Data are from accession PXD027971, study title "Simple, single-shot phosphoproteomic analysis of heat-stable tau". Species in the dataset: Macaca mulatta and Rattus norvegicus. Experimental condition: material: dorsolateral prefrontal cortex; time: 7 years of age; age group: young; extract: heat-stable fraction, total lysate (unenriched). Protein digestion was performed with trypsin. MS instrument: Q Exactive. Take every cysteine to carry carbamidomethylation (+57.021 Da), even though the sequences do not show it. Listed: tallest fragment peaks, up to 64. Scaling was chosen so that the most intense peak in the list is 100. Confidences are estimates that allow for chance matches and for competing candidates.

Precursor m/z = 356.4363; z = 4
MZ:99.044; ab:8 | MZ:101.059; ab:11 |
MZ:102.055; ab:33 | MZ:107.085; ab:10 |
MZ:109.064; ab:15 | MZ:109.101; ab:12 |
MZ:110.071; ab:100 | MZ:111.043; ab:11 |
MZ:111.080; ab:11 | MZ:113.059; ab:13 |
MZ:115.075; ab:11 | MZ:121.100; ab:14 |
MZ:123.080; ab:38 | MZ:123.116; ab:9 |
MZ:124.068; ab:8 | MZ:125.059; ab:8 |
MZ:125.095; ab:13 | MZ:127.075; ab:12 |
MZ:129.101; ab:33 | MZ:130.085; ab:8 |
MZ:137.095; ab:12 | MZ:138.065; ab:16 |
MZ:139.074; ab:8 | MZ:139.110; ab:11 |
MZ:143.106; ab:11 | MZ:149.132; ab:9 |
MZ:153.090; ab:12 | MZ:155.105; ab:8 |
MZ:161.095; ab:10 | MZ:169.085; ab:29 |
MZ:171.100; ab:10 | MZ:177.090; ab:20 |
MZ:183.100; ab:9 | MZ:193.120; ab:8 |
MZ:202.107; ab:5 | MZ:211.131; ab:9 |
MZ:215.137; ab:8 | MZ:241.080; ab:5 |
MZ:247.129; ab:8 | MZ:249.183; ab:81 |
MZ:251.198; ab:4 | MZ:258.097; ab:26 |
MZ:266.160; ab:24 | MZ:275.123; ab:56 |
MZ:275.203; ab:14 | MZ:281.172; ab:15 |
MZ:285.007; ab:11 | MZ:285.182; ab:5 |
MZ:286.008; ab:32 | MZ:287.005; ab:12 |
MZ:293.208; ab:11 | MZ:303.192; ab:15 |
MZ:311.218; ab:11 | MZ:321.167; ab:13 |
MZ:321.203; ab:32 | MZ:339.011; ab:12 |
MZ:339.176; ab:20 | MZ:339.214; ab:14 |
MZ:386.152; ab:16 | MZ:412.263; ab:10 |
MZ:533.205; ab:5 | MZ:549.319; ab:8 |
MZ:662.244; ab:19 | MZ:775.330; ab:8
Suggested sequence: HHEEEIVHHKK
Est. probability: 99%
Mods: none
Chemical formula: C62H95N21O18
Theoretical neutral mass: 1421.7164 Da
Matched intensity: 32%
Backbone bonds with an ion: 7 of 10
From protein: ATPase inhibitor, mitochondrial (ATP5IF1, F6ZXX7)
Position in protein: 73-83
Observed mass: 1421.716 Da
Matched peaks: y2 at 275.20; y3 at 412.26; y4 at 549.32; b2 at 275.12; b2^2 at 138.07; b4 at 533.21; b5 at 662.24; b6 at 775.33; y1-H2O at 129.10; y1-NH3 at 130.09; b3-H2O at 386.15; a2 at 247.13; imm E at 102.06; imm H at 110.07